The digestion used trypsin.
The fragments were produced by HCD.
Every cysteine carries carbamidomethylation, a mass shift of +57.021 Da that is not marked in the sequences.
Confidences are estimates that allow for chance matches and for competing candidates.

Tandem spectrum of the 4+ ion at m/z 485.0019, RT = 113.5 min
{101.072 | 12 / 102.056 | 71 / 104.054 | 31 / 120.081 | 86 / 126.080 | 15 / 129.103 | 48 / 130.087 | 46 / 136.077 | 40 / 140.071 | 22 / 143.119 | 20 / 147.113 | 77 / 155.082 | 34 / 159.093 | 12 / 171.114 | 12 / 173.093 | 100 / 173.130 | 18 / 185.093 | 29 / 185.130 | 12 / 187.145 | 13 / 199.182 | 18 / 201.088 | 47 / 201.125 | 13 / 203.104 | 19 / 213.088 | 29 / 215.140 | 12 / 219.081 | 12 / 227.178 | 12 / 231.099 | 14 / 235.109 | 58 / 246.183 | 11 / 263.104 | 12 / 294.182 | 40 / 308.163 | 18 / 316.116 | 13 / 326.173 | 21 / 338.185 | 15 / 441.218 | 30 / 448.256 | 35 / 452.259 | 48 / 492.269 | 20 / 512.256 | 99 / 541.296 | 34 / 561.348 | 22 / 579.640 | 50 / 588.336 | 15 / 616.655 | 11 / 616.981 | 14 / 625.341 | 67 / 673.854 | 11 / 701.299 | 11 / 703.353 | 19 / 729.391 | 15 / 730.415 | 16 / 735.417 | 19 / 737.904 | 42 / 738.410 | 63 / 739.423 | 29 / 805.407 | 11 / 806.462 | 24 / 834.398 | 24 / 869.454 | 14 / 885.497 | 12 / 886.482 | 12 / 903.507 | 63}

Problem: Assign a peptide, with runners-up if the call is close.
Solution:
1. AEDFGNRLMPAFRTPSK (firm, 99%)

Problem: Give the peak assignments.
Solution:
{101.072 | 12 n/a / 102.056 | 71 E immonium / 104.054 | 31 M immonium / 120.081 | 86 F immonium / 126.080 | 15 n/a / 129.103 | 48 y1-H2O / 130.087 | 46 y1-NH3 / 136.077 | 40 n/a / 140.071 | 22 n/a / 143.119 | 20 n/a / 147.113 | 77 y1 / 155.082 | 34 n/a / 159.093 | 12 n/a / 171.114 | 12 n/a / 173.093 | 100 a2 / 173.130 | 18 n/a / 185.093 | 29 n/a / 185.130 | 12 n/a / 187.145 | 13 n/a / 199.182 | 18 n/a / 201.088 | 47 b2 / 201.125 | 13 n/a / 203.104 | 19 n/a / 213.088 | 29 n/a / 215.140 | 12 n/a / 219.081 | 12 n/a / 227.178 | 12 n/a / 231.099 | 14 n/a / 235.109 | 58 n/a / 246.183 | 11 n/a / 263.104 | 12 n/a / 294.182 | 40 n/a / 308.163 | 18 n/a / 316.116 | 13 b3 / 326.173 | 21 n/a / 338.185 | 15 n/a / 441.218 | 30 n/a / 448.256 | 35 n/a / 452.259 | 48 y8++ / 492.269 | 20 y13+++ / 512.256 | 99 n/a / 541.296 | 34 y14+++ / 561.348 | 22 n/a / 579.640 | 50 y15+++ / 588.336 | 15 n/a / 616.655 | 11 n/a / 616.981 | 14 n/a / 625.341 | 67 n/a / 673.854 | 11 n/a / 701.299 | 11 n/a / 703.353 | 19 n/a / 729.391 | 15 y13-NH3++ / 730.415 | 16 n/a / 735.417 | 19 y6 / 737.904 | 42 y13++ / 738.410 | 63 y13++ 13C / 739.423 | 29 n/a / 805.407 | 11 n/a / 806.462 | 24 y7 / 834.398 | 24 n/a / 869.454 | 14 n/a / 885.497 | 12 y8-H2O / 886.482 | 12 y8-NH3 / 903.507 | 63 y8}

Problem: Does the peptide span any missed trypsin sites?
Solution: missed=2; after R7 and R13.